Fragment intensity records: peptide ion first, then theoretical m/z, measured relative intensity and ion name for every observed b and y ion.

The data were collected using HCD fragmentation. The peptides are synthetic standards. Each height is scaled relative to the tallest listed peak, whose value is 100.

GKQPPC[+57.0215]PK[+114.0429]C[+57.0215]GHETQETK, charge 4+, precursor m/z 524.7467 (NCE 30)
147.113/6 [y_1]
186.124/18 [b_2]
248.160/13 [y_2]
254.648/4 [b_5(2+)]
314.182/16 [b_3]
334.663/4 [b_6(2+)]
411.235/9 [b_4]
476.889/15 [y_11(3+)]
508.288/7 [b_5]
562.584/11 [y_13(3+)]
594.935/51 [y_14(3+)]
606.309/6 [y_5]
666.304/3 [y_10(2+)]
668.318/5 [b_6]
714.830/100 [y_11(2+)]
735.352/3 [y_6]
794.846/6 [y_12(2+)]
843.372/10 [y_13(2+)]
1089.463/4 [y_9]

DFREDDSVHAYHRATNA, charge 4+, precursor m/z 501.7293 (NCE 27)
204.098/2 [y_2]
263.103/2 [b_2]
332.140/2 [b_5(2+)]
335.175/1 [y_6(2+)]
347.506/2 [y_9(3+)]
380.528/4 [y_10(3+)]
389.654/4 [b_6(2+)]
409.539/4 [y_11(3+)]
433.170/1 [b_7(2+)]
447.881/5 [y_12(3+)]
452.225/2 [y_8(2+)]
486.224/4 [y_13(3+)]
491.544/2 [b_12(3+)]
520.755/20 [y_9(2+)]
532.284/2 [y_5]
543.578/4 [b_13(3+)]
548.246/4 [b_4]
551.233/9 [b_9(2+)]
567.257/3 [b_14(3+)]
570.289/8 [y_10(2+)]
581.272/14 [y_15(3+)]
586.752/8 [b_10(2+)]
600.940/41 [b_15(3+)]
613.805/6 [y_11(2+)]
630.294/7 [y_16(3+)]
638.954/100 [b_16(3+)]
663.273/11 [b_5]
668.284/4 [b_11(2+)]
669.343/2 [y_6]
671.318/3 [y_12(2+)]
728.832/2 [y_13(2+)]
778.300/11 [b_6]
865.332/7 [b_7]
903.443/2 [y_8]
964.401/6 [b_8]

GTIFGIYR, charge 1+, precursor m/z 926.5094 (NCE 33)
175.119/100 [y_1]
272.160/18 [b_3]
338.182/25 [y_2]
451.266/12 [y_3]
476.250/53 [b_5]
508.288/26 [y_4]
589.334/18 [b_6]
655.356/20 [y_5]

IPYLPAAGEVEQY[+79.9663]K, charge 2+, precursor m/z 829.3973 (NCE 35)
147.113/12 [y_1]
211.144/53 [b_2]
374.207/85 [b_3]
390.142/22 [y_2]
487.292/22 [b_4]
518.201/14 [y_3]
586.255/14 [y_10(2+)]
647.244/15 [y_4]
746.312/17 [y_5]
932.376/21 [y_7]
1003.413/24 [y_8]
1074.450/19 [y_9]
1171.503/100 [y_10]
1284.587/9 [y_11]
1447.651/5 [y_12]

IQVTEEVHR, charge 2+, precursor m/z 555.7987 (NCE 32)
175.119/15 [y_1]
242.150/53 [b_2]
312.178/7 [y_2]
341.218/6 [b_3]
385.693/2 [y_6(2+)]
411.246/6 [y_3]
435.227/2 [y_7(2+)]
499.257/6 [y_8(2+)]
540.289/9 [y_4]
669.331/12 [y_5]
770.379/57 [y_6]
869.448/100 [y_7]
997.506/8 [y_8]